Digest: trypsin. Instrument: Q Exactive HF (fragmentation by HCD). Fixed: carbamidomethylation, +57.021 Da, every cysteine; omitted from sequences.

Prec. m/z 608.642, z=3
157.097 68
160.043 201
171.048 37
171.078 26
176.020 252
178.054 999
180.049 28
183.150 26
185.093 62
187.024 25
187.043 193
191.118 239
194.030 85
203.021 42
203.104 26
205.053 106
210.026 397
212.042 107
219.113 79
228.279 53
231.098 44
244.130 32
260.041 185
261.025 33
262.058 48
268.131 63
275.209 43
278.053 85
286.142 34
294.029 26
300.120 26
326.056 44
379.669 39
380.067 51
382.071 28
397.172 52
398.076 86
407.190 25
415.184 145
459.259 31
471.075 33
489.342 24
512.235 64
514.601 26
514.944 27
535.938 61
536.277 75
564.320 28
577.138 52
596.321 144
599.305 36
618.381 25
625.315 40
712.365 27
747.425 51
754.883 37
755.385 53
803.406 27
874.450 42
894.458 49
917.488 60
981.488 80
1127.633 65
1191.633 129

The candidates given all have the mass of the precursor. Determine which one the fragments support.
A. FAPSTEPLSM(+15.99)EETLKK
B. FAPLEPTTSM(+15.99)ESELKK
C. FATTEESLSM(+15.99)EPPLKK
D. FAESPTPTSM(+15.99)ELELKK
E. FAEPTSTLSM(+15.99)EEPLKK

Best fit: A

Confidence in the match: 99%
Fragment assignments: a2 at 191.12, b2 at 219.11, y2 at 275.21, y4 at 489.34, y14^3 at 535.94, y14^3 isotope at 536.28, y10-CH4SO^2 at 564.32, y10^2 at 596.32, y5 at 618.38, y6 at 747.43, y13^2 at 754.88, y13^2 isotope at 755.39, y14^2 at 803.41, y7 at 894.46, y8 at 981.49, y10-CH4SO at 1127.63, y10 at 1191.63